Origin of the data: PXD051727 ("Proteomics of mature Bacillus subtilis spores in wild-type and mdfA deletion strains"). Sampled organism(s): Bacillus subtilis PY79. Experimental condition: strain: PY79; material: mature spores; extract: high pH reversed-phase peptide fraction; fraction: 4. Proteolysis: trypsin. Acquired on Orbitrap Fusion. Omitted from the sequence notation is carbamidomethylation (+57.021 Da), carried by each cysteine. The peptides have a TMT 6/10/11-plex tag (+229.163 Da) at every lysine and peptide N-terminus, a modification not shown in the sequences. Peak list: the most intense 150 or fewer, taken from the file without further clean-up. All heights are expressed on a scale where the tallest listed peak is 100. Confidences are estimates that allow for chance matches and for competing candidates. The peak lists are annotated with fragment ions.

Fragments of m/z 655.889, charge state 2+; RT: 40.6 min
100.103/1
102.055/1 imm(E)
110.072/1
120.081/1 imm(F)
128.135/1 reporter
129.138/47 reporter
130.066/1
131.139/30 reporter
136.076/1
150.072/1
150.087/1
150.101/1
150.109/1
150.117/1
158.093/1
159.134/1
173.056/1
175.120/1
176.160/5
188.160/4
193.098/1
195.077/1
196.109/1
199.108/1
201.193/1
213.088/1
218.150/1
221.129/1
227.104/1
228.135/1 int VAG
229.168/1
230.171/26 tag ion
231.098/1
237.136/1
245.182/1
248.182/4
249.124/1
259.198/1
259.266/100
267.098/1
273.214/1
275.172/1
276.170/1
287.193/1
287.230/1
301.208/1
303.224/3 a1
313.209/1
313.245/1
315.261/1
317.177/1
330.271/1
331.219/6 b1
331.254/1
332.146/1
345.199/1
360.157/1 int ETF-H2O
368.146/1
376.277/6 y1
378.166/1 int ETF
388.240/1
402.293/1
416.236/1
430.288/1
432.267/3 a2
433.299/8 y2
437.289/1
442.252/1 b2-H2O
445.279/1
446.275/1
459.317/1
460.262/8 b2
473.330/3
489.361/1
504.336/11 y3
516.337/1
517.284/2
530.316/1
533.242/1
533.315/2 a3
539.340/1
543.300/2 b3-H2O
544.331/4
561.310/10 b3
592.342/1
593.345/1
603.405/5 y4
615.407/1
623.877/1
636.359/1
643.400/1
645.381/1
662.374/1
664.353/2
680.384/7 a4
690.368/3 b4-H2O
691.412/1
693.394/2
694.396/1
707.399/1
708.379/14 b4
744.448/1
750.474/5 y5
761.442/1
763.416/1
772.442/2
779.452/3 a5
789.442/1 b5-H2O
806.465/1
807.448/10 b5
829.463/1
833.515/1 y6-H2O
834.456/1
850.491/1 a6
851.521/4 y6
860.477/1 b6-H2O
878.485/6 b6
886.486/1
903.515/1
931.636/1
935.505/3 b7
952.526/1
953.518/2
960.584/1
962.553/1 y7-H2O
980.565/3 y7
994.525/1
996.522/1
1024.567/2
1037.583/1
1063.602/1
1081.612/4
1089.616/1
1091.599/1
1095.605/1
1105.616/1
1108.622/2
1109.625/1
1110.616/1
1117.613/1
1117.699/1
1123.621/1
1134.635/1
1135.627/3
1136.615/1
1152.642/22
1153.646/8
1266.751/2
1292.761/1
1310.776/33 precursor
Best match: TETFVAGK, firm
Modified residues: only the fixed ones
Molecular formula: C54[13C]8H101N11[15N]2O17
Bonds covered: 7 of 7
Taxon: Bacillus subtilis
Stretches of unproven order: none